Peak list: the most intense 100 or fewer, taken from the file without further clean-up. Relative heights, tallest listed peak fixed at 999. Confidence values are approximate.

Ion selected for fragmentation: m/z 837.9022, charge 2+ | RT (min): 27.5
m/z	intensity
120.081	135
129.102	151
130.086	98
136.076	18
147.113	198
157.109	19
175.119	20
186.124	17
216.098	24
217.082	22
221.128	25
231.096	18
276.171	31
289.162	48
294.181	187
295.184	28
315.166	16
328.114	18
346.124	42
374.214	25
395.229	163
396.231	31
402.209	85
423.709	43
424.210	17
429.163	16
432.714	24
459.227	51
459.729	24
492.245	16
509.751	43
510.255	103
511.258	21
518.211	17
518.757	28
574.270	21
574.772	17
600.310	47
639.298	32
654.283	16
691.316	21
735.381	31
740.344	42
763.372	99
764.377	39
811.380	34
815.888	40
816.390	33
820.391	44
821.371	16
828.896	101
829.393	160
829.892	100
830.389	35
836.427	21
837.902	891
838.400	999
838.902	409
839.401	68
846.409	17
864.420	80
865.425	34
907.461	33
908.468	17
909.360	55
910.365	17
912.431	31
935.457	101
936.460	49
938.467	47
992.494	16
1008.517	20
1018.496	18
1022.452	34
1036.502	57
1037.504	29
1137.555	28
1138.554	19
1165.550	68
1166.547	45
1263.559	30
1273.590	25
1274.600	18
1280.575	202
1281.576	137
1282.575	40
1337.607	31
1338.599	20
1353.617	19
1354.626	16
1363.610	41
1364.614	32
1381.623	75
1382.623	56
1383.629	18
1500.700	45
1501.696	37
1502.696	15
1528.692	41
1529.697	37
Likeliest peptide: RSSAPTYTATEDTFK (99%)
Modifications: none | Chemical formula: C72H111N19O27 | Mass error: +0.1 ppm | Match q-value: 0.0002 | Protein: Low-density lipoprotein receptor-related protein 2 (LRP2, F6ZGI6) | Residues: 4636-4650 | Precursor neutral mass: 1673.790 Da
Fragment annotation: 120.081 (F immonium), 129.102 (y1-H2O), 130.086 (y1-NH3), 136.076 (Y immonium), 147.113 (y1), 217.082 (int(DT)), 231.096 (int(TE)), 276.171 (y2-H2O), 294.181 (y2), 295.184 (y2 13C), 328.114 (int(TED-H2O)), 346.124 (int(TED)), 374.214 (a4), 395.229 (y3), 396.231 (y3 13C), 402.209 (b4), 423.709 (b8-H2O++), 424.210 (b8-H2O++ 13C), 432.714 (b8++), 459.227 (b9-H2O++), 459.729 (b9-H2O++ 13C), 492.245 (y4-H2O), 509.751 (b10-H2O++), 510.255 (y4), 511.258 (y4 13C), 518.757 (b10++), 574.270 (b11-H2O++), 574.772 (b11-H2O++ 13C), 600.310 (b6), 639.298 (y5), 691.316 (b13++), 735.381 (a7), 740.344 (y6), 763.372 (b7), 764.377 (b7 13C), 811.380 (y7), 828.896 (p-H2O++), 829.393 (p-NH3++), 829.892 (p-NH3++ 13C), 830.389 (p-NH3++ 13C2), 836.427 (a8), 837.902 (p++), 838.400 (p++ 13C), 838.902 (p++ 13C2), 839.401 (p++ 13C3), 846.409 (b8-H2O), 864.420 (b8), 865.425 (b8 13C), 907.461 (a9), 908.468 (a9 13C), 912.431 (y8), 935.457 (b9), 936.460 (b9 13C), 1008.517 (a10), 1018.496 (b10-H2O), 1036.502 (b10), 1037.504 (b10 13C), 1137.555 (a11), 1138.554 (a11 13C), 1165.550 (b11), 1166.547 (b11 13C), 1263.559 (b12-NH3), 1273.590 (y11), 1274.600 (y11 13C), 1280.575 (b12), 1281.576 (b12 13C), 1282.575 (b12 13C2), 1363.610 (b13-H2O), 1364.614 (b13-H2O 13C), 1381.623 (b13), 1382.623 (b13 13C), 1383.629 (b13 13C2), 1500.700 (a14), 1501.696 (a14 13C), 1502.696 (a14 13C2), 1528.692 (b14), 1529.697 (b14 13C)

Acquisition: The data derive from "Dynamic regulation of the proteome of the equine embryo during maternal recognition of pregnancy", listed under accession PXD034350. Material from Equus caballus was analysed. Experimental condition: material: embryo (conceptus). For digestion, trypsin was used. Mass spectrometer Q Exactive HF, fragmentation HCD.